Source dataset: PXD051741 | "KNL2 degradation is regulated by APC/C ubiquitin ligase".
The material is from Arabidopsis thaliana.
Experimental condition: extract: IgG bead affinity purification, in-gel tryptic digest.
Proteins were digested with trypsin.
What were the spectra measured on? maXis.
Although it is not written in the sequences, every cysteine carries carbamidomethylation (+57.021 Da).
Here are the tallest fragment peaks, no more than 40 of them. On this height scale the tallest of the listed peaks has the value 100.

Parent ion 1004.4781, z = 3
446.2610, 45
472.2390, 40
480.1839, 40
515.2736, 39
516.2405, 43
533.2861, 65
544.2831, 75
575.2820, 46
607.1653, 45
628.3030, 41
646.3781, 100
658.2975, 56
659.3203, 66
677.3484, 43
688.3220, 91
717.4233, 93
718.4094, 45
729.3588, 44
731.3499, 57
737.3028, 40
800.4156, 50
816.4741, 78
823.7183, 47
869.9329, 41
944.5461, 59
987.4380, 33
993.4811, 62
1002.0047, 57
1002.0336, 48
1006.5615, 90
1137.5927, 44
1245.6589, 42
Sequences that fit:
1. AAESLADPEEYSNLFEDWQVALSVEAK, probability 0.90
Modifications: none
Calculated mass: 3010.4084 Da
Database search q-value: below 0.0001
Stretches of unproven order: A1-L5, A6-D7, P8-E16, D17-W18, V24-K27
Annotation:
446.2610, 45 y4
472.2390, 40 b5
480.1839, 40 ?
515.2736, 39 y5-H2O
516.2405, 43 ?
533.2861, 65 y5
544.2831, 75 ?
575.2820, 46 ?
607.1653, 45 ?
628.3030, 41 ?
646.3781, 100 y6
658.2975, 56 b7
659.3203, 66 ?
677.3484, 43 ?
688.3220, 91 ?
717.4233, 93 y7
718.4094, 45 ?
729.3588, 44 ?
731.3499, 57 ?
737.3028, 40 ?
800.4156, 50 ?
816.4741, 78 y8
823.7183, 47 ?
869.9329, 41 ?
944.5461, 59 y9
987.4380, 33 ?
993.4811, 62 ?
1002.0047, 57 ?
1002.0336, 48 ?
1006.5615, 90 ?
1137.5927, 44 ?
1245.6589, 42 y11